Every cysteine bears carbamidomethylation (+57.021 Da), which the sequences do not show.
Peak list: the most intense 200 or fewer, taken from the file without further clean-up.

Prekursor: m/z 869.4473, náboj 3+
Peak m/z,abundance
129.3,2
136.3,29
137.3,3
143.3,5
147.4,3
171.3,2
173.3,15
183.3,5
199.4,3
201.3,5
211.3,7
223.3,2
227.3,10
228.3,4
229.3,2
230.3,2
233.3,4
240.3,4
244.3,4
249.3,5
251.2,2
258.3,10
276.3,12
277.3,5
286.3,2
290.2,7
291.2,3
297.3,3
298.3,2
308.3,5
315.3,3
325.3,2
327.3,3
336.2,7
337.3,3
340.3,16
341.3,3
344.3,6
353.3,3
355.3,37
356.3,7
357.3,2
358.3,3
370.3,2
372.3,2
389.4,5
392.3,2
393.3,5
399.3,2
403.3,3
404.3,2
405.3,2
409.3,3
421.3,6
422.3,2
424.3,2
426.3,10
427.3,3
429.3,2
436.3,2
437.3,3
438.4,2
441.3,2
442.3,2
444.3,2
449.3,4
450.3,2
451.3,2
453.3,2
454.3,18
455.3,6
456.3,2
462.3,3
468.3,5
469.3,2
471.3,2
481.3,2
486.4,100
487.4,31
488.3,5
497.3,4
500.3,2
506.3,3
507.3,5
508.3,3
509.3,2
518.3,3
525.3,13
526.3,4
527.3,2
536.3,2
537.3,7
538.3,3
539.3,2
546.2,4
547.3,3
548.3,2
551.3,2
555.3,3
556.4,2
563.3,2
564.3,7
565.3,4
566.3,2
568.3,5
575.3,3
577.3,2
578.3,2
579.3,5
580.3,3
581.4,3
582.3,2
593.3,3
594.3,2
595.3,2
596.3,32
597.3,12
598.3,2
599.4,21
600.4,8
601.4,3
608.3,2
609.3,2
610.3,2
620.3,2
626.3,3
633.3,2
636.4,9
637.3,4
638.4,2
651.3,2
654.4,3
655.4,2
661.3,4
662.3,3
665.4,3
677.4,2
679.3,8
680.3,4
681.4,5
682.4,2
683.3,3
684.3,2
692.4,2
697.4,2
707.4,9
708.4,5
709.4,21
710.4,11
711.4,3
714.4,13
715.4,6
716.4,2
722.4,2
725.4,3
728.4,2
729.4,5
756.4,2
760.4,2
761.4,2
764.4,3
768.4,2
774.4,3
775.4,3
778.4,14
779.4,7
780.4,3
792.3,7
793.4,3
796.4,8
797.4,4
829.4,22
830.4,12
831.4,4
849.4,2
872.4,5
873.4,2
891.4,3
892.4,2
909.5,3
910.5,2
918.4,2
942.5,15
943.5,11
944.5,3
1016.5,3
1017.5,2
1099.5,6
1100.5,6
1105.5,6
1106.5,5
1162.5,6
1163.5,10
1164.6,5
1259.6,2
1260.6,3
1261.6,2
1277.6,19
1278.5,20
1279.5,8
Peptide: SLPEQVAAIYSGIN(+0.98)GYLDDIPLEK, probability 0.90
Matched intensity: 32%
Protein match: ATP synthase subunit alpha (atpA, Q112Z6)
Location: 430-453
Matched peaks: 276.3 y2, 486.4 y4, 599.4 y5, 714.4 y6, 829.4 y7, 942.5 y8, 1277.6 y11, 555.3 b5, 654.4 b6, 725.4 b7, 796.4 b8, 909.5 b9, 636.4 b6-H2O, 707.4 b7-H2O, 778.4 b8-H2O, 136.3 immonium Y, 487.4 y4 isotope, 600.4 y5 isotope, 655.4 b6 isotope, 715.4 y6 isotope, 797.4 b8 isotope, 830.4 y7 isotope, 910.5 b9 isotope, 943.5 y8 isotope

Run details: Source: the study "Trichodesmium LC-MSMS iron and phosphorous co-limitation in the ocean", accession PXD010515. Species of origin: Trichodesmium erythraeum IMS101. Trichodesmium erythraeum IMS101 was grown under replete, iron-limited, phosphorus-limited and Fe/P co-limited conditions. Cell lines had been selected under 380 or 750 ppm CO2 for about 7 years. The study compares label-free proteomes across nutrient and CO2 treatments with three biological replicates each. Peptides were produced with trypsin as the protease. Data acquired on Orbitrap Fusion. Fragment tolerance: 0.5 m/z.